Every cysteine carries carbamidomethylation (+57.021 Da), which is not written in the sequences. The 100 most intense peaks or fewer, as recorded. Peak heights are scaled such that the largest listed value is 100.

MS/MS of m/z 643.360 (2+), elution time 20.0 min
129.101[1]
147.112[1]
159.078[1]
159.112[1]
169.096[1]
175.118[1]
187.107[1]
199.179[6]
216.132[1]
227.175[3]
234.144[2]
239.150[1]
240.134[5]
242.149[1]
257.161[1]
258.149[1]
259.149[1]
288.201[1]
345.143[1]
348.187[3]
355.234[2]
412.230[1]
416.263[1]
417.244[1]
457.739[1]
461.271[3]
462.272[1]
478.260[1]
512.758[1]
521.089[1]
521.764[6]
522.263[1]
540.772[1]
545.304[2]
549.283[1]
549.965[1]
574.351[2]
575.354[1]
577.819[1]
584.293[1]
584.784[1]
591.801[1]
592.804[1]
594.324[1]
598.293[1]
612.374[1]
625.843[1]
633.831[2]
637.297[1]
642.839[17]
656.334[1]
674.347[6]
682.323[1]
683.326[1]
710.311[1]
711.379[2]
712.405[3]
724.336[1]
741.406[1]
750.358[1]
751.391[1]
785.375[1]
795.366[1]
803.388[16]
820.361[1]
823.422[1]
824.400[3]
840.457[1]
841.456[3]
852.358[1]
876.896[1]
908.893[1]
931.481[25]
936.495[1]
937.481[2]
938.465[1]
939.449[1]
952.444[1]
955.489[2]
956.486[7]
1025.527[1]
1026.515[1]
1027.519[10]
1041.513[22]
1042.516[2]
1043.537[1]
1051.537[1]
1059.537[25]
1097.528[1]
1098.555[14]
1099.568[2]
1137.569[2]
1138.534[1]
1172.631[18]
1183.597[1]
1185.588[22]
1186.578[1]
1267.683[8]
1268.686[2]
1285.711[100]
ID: ILQKEEEQLR
Chance of being right: 0.99
Chemical formula: C55H96N16O19
Matched intensity: 55%
Organism: Drosophila melanogaster
Order taken from the database: none
Labelled peaks:
1285.711	precursor
1059.537	y8
931.481	y7
1172.631	y9
803.388	y6
521.764	y8-NH3++
199.179	a2
674.347	y5
227.175	b2
355.234	b3
545.304	y4
416.263	y3
785.375	y6-H2O
522.263	y8-NH3++ isotope
175.118	y1
612.374	b5
741.406	b6
288.201	y2
577.819	y9-H2O++
457.739	y7-NH3++
656.334	y5-H2O
Likely also present: VSAADEHIINSK (2+), giving y1 147.112, b2 187.107, y2 234.144, y3 348.187, y4 461.271, y5 574.351, b7 710.311, y7 840.457, y8 955.489, y9 1026.515

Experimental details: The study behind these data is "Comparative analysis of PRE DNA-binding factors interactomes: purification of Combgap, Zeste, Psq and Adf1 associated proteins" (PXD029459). Sample source (organism): Drosophila melanogaster. The sample: strain: S2 cells; material: nuclear extract; extract: immunoprecipitation eluate. Proteins were subjected to digestion with trypsin. Source instrument: Orbitrap Fusion Lumos.